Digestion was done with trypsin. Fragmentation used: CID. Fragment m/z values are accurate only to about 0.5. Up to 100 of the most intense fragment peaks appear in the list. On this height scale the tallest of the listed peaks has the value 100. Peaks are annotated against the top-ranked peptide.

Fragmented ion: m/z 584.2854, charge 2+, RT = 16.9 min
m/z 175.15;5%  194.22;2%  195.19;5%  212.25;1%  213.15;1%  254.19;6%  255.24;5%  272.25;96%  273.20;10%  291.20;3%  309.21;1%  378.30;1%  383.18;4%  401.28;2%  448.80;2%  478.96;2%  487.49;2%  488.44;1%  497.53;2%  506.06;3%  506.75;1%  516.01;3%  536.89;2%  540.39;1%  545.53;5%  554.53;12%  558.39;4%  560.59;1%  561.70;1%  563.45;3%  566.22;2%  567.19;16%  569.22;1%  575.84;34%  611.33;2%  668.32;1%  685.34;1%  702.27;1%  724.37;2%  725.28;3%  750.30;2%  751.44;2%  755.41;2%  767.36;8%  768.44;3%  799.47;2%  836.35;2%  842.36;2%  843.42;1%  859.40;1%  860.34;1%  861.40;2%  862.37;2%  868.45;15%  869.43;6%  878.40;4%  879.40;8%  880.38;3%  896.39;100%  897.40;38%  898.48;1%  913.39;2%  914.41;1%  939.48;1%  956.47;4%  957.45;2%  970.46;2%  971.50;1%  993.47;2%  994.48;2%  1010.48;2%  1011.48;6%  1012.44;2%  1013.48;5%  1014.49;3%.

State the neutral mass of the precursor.
1166.556 Da, the result of (m/z minus 1.00728) times 2.

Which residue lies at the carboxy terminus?
Arginine, symbol R.

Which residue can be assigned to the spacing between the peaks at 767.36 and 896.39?
The gap amounts to 129.03; the matching residue is glutamate (E) at residue mass 129.04.

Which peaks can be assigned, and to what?
- 175.15: y1 +R
- 272.25: y2 +P
- 401.28: y3 +E
- 487.49: y8^2
- 516.01: y9^2 +G
- 195.19: b2 +HG
- 767.36: b7
- 896.39: b8 +E
- 993.47: b9 +P
- 254.19: y2-H2O
- 383.18: y3-H2O
- 842.36: y7-NH3
- 956.47: y8-NH3
- 1013.48: y9-NH3
- 291.20: b3-H2O
- 878.40: b8-H2O
- 879.40: b8-NH3
- 868.45: a8
- 768.44: b7 M+1
- 843.42: y7-NH3 M+1
- 880.38: b8-NH3 M+1
- 897.40: b8 M+1
- 957.45: y8-NH3 M+1
- 994.48: b9 M+1
- 1014.49: y9-NH3 M+1

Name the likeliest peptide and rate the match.
HGNSSQREPR (almost certain, 99%)

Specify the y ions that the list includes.
y1, y2, y3, y8 and y9.